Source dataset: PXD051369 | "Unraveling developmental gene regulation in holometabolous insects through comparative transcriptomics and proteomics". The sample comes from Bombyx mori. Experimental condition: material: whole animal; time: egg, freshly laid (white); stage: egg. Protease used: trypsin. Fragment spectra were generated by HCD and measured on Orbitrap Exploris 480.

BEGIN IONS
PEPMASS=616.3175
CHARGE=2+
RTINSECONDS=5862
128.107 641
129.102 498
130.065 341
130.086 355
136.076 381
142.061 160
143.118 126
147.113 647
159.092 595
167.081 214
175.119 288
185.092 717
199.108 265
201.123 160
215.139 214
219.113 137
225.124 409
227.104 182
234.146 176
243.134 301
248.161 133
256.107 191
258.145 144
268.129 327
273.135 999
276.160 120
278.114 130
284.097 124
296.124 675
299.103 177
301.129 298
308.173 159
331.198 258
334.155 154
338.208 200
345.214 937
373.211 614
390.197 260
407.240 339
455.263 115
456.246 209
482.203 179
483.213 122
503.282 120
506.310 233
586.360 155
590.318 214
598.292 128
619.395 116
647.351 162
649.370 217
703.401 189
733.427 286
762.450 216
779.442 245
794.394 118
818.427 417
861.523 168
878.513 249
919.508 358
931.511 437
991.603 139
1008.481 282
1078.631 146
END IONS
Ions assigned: {"147.113": "y1", "276.160": "y2", "390.197": "y3", "503.282": "y4", "590.318": "y5", "703.401": "y6", "818.427": "y7", "931.511": "y8", "301.129": "b2", "129.102": "y1-H2O", "130.086": "y1-NH3", "258.145": "y2-H2O", "273.135": "a2", "159.092": "imm(W)"}
Possible identities: {"NWLDLSLNEK": 0.99}
Modified residues: none
Theoretical neutral mass: 1230.6245 Da
Precursor mass error: -3.2 ppm
Matched intensity: 29%
From protein: Letm1 RBD domain-containing protein (A0A8R2AQE0)
Position in protein: 360-369
Protein's organism: Bombyx mori
Measured neutral mass: 1230.620 Da